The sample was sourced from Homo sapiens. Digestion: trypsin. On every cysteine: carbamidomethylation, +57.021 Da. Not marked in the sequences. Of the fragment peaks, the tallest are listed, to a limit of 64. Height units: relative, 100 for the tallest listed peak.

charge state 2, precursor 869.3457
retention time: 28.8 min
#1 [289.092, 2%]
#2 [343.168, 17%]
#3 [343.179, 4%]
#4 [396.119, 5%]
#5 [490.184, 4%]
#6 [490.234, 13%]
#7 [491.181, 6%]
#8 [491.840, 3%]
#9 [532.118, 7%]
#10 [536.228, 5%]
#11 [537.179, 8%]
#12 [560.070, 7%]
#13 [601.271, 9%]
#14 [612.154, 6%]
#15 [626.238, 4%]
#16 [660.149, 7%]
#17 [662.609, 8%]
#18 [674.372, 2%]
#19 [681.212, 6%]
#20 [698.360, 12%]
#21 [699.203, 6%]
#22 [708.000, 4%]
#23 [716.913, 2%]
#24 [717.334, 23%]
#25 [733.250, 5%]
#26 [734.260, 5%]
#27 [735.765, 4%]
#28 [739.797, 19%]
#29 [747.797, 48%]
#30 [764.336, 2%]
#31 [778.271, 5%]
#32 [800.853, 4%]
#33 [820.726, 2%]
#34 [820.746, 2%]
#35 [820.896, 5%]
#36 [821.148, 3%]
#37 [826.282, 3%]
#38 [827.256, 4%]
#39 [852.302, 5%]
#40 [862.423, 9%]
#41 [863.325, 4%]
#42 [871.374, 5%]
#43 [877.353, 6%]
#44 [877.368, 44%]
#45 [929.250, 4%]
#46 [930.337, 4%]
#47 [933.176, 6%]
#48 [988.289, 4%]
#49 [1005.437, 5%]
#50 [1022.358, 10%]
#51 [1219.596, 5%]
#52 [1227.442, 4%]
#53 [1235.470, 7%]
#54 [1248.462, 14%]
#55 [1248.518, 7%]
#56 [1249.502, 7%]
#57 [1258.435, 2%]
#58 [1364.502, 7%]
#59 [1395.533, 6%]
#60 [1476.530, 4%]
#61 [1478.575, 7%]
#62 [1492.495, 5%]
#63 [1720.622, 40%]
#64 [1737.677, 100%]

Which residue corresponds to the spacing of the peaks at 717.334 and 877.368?
The residue mass of cysteine (C) with carbamidomethylation is 160.031, which matches the gap of 160.034.

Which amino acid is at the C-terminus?
Residue: arginine (R).

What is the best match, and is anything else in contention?
NEVFY[Phospho]QCPDQMAR
Certainty: firm
Other contenders: nothing close

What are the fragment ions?
b3 (343.168), b4 (490.234), y6 (717.334), b5 (733.250), y11(2+) (747.797), y7 (877.368), y8 (1005.437), y9 (1248.462), y10 (1395.533), precursor (1737.677)

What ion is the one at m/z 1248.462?
Peak at m/z 1248.462, assigned y9: the last 9 residues (YQCPDQMAR), charge 1+.